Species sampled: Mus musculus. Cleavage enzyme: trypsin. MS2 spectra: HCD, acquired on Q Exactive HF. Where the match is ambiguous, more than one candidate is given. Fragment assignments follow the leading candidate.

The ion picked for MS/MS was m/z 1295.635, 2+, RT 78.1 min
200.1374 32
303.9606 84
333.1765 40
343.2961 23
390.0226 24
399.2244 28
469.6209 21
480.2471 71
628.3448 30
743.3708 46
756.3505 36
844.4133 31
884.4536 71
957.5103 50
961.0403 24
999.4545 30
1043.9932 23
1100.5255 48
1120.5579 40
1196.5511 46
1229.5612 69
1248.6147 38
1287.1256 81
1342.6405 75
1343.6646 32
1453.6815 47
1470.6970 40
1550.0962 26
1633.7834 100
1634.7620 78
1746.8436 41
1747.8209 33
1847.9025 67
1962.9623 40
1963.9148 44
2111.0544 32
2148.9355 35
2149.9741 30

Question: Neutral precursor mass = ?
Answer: A neutral mass of 2589.255 Da follows from (m/z − 1.00728) × 2.

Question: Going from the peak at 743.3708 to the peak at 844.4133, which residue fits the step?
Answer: gap=101.0425; residue=threonine (T); residue mass=101.0477

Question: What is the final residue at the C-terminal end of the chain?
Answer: Lysine (K)

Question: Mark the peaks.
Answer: y3 +GEK 333.18 | y4 +F 480.25 | y6 +FE 756.35 | y7 +K 884.45 | y9 +TD 1100.53 | y10 +E 1229.56 | y11 +L 1342.64 | y12 +Q 1470.70 | y13 +Y 1633.78 | y14 +L 1746.84 | y15 +T 1847.90 | y16 +D 1962.96 | b2 +AK 200.14 | b5 +ELW 628.34 | b6 +D 743.37 | b7 +T 844.41 | b8 +L 957.51 | b9 +Y 1120.56 | b10 +Q 1248.61 | b17 2111.05 | y12-17 1453.68 | prec-17^2+ 1287.13

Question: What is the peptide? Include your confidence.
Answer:
* AKELWDTLYQLETDKFEFGEK	0.99

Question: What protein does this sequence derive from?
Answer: Troponin T, fast skeletal muscle (Tnnt3, Q9QZ47), residues 214 to 234.

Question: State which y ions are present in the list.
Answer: y3, y4, y6, y7, y9, y10, y11, y12, y13, y14, y15 and y16.